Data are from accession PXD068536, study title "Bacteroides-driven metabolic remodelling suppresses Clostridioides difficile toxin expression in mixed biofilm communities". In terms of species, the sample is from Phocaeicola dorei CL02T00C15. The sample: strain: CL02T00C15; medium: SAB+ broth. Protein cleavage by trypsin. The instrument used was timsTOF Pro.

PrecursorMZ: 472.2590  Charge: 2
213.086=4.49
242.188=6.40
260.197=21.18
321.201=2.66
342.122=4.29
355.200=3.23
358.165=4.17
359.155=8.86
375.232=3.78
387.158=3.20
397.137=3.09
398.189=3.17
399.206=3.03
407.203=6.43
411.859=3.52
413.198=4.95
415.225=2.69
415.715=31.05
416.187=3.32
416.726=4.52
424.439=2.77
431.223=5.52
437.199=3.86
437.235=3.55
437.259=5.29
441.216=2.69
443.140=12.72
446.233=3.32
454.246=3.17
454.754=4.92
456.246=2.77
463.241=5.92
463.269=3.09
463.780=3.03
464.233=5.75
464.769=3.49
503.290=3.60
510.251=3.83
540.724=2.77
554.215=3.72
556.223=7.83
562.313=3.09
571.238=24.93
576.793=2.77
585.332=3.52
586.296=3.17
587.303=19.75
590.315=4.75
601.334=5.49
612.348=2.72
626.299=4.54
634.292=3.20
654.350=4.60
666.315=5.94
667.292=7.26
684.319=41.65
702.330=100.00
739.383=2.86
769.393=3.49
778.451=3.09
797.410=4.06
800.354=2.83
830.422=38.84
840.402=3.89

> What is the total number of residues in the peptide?
Peptide length = 8 residues.

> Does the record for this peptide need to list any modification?
No modification to report.

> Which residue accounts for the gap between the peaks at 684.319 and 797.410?
The distance between the peaks is 113.091, which fits the residue mass of leucine or isoleucine (L/I), 113.084.

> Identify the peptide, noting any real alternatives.
LKDDPDLK
Match confidence: 95%

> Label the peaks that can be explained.
260.20 is y2, 587.30 is y5, 702.33 is y6, 830.42 is y7, 415.72 is y7^2, 242.19 is b2, 684.32 is b6, 797.41 is b7, 399.21 is b7^2, 407.20 is y7-NH3^2, 666.32 is b6-H2O, 667.29 is b6-NH3, 213.09 is int. DP, 359.16 is int. KDD, 443.14 is int. DDPD